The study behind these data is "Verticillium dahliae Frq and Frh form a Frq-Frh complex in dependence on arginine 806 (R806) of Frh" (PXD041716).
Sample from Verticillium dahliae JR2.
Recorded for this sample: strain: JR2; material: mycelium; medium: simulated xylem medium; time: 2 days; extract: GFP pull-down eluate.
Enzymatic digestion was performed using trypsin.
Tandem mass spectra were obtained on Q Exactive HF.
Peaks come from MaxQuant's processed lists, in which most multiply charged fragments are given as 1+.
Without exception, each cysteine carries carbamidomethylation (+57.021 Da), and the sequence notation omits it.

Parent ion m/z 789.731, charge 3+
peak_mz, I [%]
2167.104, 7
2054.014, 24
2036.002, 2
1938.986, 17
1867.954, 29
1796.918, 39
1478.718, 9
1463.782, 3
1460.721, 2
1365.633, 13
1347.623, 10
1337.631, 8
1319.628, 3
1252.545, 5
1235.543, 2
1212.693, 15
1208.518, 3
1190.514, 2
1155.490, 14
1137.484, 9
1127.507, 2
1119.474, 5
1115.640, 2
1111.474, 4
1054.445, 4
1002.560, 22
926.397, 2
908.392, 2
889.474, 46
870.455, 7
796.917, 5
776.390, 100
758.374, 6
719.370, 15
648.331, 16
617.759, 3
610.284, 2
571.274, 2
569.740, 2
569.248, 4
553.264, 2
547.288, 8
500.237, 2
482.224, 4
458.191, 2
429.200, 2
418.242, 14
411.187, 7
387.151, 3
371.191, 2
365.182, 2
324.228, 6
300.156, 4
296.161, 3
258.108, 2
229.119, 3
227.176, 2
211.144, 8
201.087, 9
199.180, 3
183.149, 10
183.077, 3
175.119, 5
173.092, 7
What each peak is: 175.12 = y1 +R, 418.24 = y4 +GSV, 547.29 = y5 +E, 648.33 = y6 +T, 719.37 = y7 +A, 776.39 = y8 +G, 889.47 = y9 +L, 1002.56 = y10 +I, 1115.64 = y11 +I, 1212.69 = y12 +P, 796.92 = y15^2+ +E(+21.98)QT, 870.46 = y16^2+ +F, 1796.92 = y17 +G, 1867.95 = y18 +A, 1938.99 = y19 +A, 2054.01 = y20 +D, 2167.10 = y21 +L, 201.09 = b2 +EA, 429.20 = b4 +LD, 500.24 = b5 +A, 571.27 = b6 +A, 926.40 = b9 +GFE(+21.98), 1054.45 = b10 +Q, 1155.49 = b11 +T, 1252.55 = b12 +P, 1365.63 = b13 +I, 1478.72 = b14 +I, 758.37 = y8-H2O, 2036.00 = y20-H2O, 183.08 = b2-H2O, 296.16 = b3-H2O, 411.19 = b4-H2O, 482.22 = b5-H2O, 553.26 = b6-H2O, 610.28 = b7-H2O, 1137.48 = b11-H2O, 1347.62 = b13-H2O, 173.09 = a2, 1127.51 = a11, 1337.63 = a13, 183.15 = int(PI-CO), 199.18 = int(II-CO), 211.14 = int(PI), 227.18 = int(II), 229.12 = int(LD), 258.11 = int(DAA), 300.16 = int(ALD), 324.23 = int(PII), 371.19 = int(ALDA)
Assignment: EALDAAGFEQTPIILGATEGSVR, carrying a sodium ion in place of a proton (+21.982 Da) at an undetermined site
Est. probability: 90%